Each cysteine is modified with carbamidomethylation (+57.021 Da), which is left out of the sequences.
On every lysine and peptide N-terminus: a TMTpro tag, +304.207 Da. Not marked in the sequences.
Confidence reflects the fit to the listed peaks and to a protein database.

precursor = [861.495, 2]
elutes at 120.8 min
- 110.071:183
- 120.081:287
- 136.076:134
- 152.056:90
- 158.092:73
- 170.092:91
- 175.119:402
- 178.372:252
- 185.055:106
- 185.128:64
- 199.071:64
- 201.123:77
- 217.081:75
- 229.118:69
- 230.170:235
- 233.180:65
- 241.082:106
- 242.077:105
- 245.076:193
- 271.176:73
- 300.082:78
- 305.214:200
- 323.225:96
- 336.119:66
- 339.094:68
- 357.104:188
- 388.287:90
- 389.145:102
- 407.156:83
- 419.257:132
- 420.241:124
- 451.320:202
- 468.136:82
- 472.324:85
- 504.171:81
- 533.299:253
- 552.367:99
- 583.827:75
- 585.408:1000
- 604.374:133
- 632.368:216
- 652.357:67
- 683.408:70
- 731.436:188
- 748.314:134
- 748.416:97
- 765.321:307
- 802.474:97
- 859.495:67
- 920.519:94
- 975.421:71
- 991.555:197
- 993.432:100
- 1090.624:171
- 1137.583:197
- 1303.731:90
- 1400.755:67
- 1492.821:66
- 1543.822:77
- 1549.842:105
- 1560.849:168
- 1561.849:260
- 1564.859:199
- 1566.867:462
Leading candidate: NNVVAGYDIALLR
Confidence: 0.99
Bond coverage: 9 of 12; Protein: Chymotrypsin-like elastase family member 1 (Cela1, Q91X79); Protein's organism: Mus musculus; Order not fixed by the main ion series: Y7-D8, A10-L12
Peak assignments: {"immonium Y": 136.076, "y(1)-NH3": 158.092, "y(1)": 175.119, "y(2)-NH3": 271.176, "cleaved tag": 305.214, "internal GYD": 336.119, "internal AGYD": 407.156, "b(1)": 419.257, "y(4)": 472.324, "b(2)": 533.299, "y(5)": 585.408, "a(3)": 604.374, "b(3)": 632.368, "y(6)-NH3": 683.408, "b(4)": 731.436, "b(5)": 802.474, "b(6)": 859.495, "y(8)": 920.519, "y(9)": 991.555, "y(10)": 1090.624, "b(8)": 1137.583, "y(12)": 1303.731}

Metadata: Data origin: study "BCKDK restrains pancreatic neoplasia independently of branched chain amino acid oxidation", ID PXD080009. The sample analysed here came from Mus musculus. Experimental condition: material: pancreas tissue; extract: phosphopeptide enrichment (Fe-NTA). Digest: trypsin. Note that the data were acquired on Orbitrap Fusion Lumos with HCD fragmentation.